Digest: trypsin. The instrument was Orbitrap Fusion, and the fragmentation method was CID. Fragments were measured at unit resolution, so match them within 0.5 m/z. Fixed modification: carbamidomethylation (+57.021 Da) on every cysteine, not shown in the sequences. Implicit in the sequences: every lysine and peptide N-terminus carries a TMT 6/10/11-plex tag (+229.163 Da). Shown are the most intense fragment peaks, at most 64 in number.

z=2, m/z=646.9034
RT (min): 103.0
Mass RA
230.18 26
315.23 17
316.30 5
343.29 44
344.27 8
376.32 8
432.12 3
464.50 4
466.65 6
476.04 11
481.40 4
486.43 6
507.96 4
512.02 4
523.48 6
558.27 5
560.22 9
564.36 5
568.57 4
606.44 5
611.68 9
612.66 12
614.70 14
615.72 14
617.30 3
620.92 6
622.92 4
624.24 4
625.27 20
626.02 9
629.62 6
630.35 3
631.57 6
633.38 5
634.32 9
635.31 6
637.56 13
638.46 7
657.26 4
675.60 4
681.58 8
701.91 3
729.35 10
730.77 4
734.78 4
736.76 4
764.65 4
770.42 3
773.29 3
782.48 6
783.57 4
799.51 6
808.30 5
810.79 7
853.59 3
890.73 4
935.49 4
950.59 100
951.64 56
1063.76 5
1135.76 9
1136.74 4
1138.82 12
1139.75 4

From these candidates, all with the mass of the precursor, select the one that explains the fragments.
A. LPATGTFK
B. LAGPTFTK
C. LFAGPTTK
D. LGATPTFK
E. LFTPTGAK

Candidate A. Totals of matched b and y ions: 11 for A, 6 for B, 5 for C, 7 for D and 4 for E.

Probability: 99%
Explained peaks:
ion	m/z
a(1)+	315.23
b(1)+	343.29
y(1)+	376.32
y(7)++	476.04
y(2)+	523.48
y(3)-H2O+	606.44
b(4)+	612.66
y(4)+	681.58
y(5)-H2O+	764.65
b(6)+	770.42
y(5)+	782.48
y(5)+ isotope	783.57
y(6)+	853.59
y(7)+	950.59
y(7)+ isotope	951.64